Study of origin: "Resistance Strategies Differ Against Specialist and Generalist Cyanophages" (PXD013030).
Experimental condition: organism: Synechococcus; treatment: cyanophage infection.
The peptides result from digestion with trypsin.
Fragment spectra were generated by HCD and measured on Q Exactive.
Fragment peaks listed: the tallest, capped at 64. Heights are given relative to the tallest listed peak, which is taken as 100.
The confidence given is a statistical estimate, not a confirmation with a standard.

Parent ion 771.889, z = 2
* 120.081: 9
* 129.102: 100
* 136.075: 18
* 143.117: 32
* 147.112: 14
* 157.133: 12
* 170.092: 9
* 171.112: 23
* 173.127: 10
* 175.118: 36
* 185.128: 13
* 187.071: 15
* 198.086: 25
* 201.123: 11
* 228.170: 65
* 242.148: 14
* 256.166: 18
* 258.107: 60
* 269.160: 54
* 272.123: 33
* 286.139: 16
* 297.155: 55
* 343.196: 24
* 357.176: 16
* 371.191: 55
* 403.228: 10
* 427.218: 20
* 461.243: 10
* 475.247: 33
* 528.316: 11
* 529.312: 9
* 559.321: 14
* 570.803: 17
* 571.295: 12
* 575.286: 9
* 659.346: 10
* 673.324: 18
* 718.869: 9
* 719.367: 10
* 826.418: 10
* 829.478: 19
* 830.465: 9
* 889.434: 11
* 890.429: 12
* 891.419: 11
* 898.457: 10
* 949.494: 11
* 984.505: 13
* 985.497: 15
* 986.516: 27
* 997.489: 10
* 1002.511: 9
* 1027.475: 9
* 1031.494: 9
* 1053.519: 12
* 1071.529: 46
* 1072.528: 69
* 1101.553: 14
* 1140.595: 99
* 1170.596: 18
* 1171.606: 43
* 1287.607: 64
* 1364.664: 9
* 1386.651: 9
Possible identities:
1) (+57.02)-VVDADGEQLGVIDR, probability 70%
Annotated peaks: 175.118 is y1; 403.228 is y3; 559.321 is y5; 986.516 is y9; 1101.553 is y10; 1287.607 is y12; 256.166 is b2; 371.191 is b3; 129.102 is a1; 228.170 is a2; 343.196 is a3; 286.139 is internal VDA